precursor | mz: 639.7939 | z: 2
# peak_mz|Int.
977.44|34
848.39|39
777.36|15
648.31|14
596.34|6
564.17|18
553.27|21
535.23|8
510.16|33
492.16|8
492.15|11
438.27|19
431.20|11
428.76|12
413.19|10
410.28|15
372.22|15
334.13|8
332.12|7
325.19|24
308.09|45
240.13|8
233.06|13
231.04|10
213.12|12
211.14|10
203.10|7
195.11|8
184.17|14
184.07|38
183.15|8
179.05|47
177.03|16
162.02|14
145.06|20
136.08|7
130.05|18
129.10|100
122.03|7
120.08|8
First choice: [+42.0106]-MKEAELNRDM [secure]
Elemental formula: C51H87N15O19S2 | Calculated mass: 1277.5744 Da | Precursor mass error: -0.9 ppm | Matched intensity: 21% | Backbone bonds with an ion: 6 of 9 | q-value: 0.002 | Neutral mass: 1277.573 Da | Stretches of unproven order: N7-M10
Marked peaks: b_3-18 = 413.19 | b_3 = 431.20 | y_4 = 535.23 | y_9(2+) = 553.27 | y_5 = 648.31 | y_6 = 777.36 | y_7 = 848.39 | y_8 = 977.44

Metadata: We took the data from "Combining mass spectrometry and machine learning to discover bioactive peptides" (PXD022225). The sample was obtained from Mus musculus. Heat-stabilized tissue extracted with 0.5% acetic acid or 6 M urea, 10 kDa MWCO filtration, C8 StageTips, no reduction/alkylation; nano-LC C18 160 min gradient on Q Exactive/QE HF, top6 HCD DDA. Sample details: material: liver; strain: C57BL/KS; genotype: Lepr db/+; health: lean control; time: age 15 weeks. Protease: none. Note that fragmentation was by HCD.